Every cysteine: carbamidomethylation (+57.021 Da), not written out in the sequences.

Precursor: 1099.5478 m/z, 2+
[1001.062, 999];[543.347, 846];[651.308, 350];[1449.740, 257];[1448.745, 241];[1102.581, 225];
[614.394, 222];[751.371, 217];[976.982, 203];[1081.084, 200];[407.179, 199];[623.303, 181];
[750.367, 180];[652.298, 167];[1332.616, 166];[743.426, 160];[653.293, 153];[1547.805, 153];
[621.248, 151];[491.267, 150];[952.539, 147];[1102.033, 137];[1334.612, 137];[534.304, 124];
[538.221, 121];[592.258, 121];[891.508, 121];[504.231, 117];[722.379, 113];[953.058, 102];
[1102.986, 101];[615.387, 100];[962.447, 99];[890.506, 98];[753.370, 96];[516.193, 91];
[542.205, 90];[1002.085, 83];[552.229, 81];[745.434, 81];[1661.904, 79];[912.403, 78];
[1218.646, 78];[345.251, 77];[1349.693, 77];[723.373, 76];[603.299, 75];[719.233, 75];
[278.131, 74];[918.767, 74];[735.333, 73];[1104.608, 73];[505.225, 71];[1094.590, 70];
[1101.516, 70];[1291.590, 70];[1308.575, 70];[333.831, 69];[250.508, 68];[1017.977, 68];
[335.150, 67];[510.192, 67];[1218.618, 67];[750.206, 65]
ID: FVCMLVTEDNVFEAPTVVK, probability 0.99
Modified residues: only the fixed ones
Monoisotopic mass: 2197.0799 Da
Explained intensity: 37%
Backbone bonds with an ion: 10 of 18
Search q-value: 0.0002
Order taken from the database: F1-C3, T7-E8, D9-V11, P15-T16, V17-K19
Matched peaks: {"y(3)": 345.251, "y(5)": 543.347, "y(6)": 614.394, "y(7)": 743.426, "y(8)": 890.506, "y(11)": 1218.646, "y(13)": 1448.745, "y(14)": 1547.805, "b(3)": 407.179, "b(4)": 538.221, "b(5)": 651.308, "b(6)": 750.367, "b(11)": 1308.575, "b(8)-H2O": 962.447, "b(11)-NH3": 1291.590, "a(6)": 722.379, "internal VCML": 504.231, "y(13) isotope": 1449.740}

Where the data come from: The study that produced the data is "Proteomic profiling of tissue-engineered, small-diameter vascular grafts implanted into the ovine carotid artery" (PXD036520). Source organism: Ovis aries. Enzyme: trypsin. The spectra were recorded on timsTOF Pro.